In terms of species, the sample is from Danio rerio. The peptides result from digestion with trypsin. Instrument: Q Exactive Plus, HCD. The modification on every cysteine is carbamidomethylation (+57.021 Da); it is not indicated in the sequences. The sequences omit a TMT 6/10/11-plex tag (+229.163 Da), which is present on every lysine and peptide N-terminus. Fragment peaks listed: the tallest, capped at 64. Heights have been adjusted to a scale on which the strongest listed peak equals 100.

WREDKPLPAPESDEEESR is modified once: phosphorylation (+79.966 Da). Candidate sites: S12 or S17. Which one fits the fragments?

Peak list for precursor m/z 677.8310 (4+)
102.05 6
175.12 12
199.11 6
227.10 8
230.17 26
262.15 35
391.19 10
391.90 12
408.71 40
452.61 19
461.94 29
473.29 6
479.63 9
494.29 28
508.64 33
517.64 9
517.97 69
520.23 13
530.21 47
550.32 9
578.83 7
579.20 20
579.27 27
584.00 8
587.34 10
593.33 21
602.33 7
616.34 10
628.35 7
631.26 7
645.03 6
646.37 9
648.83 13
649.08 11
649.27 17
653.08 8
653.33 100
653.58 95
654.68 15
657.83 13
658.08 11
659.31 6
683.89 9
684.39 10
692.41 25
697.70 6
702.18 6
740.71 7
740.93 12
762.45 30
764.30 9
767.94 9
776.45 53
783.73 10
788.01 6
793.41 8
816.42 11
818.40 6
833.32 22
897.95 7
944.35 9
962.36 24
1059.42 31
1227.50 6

S12 accounts for y2 at 262.15, y4 at 520.23 and y5 at 649.27, which S17 cannot do. The site is S12: WREDKPLPAPES[+79.9663]DEEESR.

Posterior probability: 0.99
Identified fragments: precursor-98^4+ (653.33) | precursor-98^4+ isotope (653.58) | b9^3+ (517.97) | b9^2+ (776.45) | y9-98^2+ (530.21) | b4^2+ (408.71) | y2 (262.15) | y9-98 (1059.42) | b7^3+ (461.94) | b8^3+ (494.29) | cleaved tag (230.17) | b7^2+ (692.41) | y8-98 (962.36) | y7-98 (833.32) | b11^3+ (593.33) | y9^2+ (579.20) | y5 (649.27) | y4 (520.23) | y1 (175.12) | b5^3+ (391.90) | b8^2+ (740.93) | b4 (816.42) | b7-17^2+ isotope (684.39) | b5^2+ (587.34) | y3 (391.19) | b10^3+ (550.32) | b7-17^2+ (683.89) | y6 (764.30) | b9-17^2+ (767.94) | internal PE (227.10) | internal EDK (602.33) | y5-18 (631.26) | b5-17^2+ (578.83) | y14-98^2+ (897.95) | internal PE-28 (199.11) | imm(E) (102.05) | internal DK (473.29) | y11-98 (1227.50)